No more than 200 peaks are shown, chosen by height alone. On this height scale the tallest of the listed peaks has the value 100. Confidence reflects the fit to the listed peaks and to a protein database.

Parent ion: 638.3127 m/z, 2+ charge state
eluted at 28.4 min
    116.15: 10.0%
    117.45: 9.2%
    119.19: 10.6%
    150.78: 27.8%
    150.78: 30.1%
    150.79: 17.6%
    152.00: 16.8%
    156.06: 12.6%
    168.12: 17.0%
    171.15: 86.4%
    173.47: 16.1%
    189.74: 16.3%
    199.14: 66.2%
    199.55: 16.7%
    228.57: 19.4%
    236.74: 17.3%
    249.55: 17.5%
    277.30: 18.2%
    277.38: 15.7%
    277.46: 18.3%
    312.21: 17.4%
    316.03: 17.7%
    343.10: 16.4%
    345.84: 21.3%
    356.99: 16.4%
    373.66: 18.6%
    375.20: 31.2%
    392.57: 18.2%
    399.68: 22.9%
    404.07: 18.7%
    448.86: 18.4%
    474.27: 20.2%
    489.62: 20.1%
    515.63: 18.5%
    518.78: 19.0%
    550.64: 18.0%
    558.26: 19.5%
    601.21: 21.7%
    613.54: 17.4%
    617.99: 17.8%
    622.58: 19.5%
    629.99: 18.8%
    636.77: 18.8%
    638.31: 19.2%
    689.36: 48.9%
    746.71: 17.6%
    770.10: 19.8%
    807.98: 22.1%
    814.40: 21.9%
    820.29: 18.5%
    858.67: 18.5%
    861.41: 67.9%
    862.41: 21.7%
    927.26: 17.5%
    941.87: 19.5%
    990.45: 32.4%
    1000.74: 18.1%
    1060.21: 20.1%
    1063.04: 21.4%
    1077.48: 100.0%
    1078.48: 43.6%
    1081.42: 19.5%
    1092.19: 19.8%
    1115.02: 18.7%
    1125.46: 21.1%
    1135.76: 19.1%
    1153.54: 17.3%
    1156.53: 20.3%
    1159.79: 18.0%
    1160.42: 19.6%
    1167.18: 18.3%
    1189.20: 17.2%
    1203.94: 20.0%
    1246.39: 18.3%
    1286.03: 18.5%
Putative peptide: VVSEGDGSAVAER - 99%
Modifications: none
Formula: C51H86N16O22
Precursor mass error: +0.5 ppm
Explained intensity: 31%
Backbone bonds with an ion: 6 of 12
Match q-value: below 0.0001
Protein: Alcohol dehydrogenase-like N-terminal domain-containing protein (CHLRE_06g305600v5, A0A2K3DR99)
Protein positions: 224-236
Organism: Chlamydomonas reinhardtii
Neutral mass: 1274.611 Da
Residues whose order the peaks leave open: G5-D6, G7-A9, A11-R13
Fragment matches: 375.20 y3, 474.27 y4, 689.36 y7, 861.41 y9, 990.45 y10, 1077.48 y11, 199.14 b2, 171.15 a2, 638.31 precursor^2+, 862.41 y9 isotope, 1078.48 y11 isotope

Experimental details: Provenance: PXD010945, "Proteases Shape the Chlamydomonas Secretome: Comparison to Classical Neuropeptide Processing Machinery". This sample is of Chlamydomonas reinhardtii origin. Experimental condition: material: soluble secretome of mating gametes; extract: SDS-PAGE gel slice, tryptic digest. Peptides were produced with trypsin as the protease. The peptides were measured on Orbitrap Fusion.